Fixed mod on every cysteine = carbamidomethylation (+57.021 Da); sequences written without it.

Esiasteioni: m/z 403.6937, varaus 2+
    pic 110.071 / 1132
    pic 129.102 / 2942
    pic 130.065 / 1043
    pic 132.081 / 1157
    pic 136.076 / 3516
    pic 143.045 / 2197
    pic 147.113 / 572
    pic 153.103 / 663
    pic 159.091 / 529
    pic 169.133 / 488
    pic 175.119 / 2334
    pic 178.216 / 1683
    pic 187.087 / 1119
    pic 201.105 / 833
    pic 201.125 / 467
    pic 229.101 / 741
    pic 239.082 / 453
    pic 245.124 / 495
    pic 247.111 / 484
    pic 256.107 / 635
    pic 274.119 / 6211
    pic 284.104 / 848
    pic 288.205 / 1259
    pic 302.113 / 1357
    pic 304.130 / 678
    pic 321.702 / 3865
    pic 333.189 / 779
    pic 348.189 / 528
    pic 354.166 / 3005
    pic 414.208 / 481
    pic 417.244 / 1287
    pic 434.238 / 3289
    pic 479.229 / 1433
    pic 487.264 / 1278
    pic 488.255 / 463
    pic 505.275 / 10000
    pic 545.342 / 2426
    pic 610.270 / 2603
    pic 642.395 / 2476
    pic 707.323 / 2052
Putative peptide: DWATASR
Conf.: strong
Modifications: none
Elemental formula: C34H51N11O12
Precursor error: +1.2 ppm
Explained intensity: 39%
Cleavages seen: 4 of 6
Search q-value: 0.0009
Measured neutral mass: 805.373 Da
Assignments:
y1: 175.119
y3: 333.189
y4: 434.238
y5: 505.275
b2: 302.113
y2-17: 245.124
y5-18: 487.264
b2-18: 284.104
a2: 274.119
imm. W: 159.091
Probably co-isolated: VPMMNSK (2+, m/z 403.70): y1 147.113, y3 348.189, y4 479.229, y5 610.270, y6 707.323

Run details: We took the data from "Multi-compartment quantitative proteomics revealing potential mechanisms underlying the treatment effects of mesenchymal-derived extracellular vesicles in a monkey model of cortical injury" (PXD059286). Derived from Macaca mulatta. Aged female rhesus monkeys received a cortical injury to the hand area of primary motor cortex and were given intravenous vehicle (PBS) or mesenchymal stromal cell-derived extracellular vesicles; brain tissue, CSF and plasma proteomes were profiled over time. These runs are depleted plasma collected 14 days after injury, before the second infusion, from six monkeys. Sample details: material: depleted plasma; health: cortical injury of primary motor cortex; time: 14 days after injury (before second infusion). enzyme=trypsin. Acquisition: HCD on Orbitrap Fusion Lumos.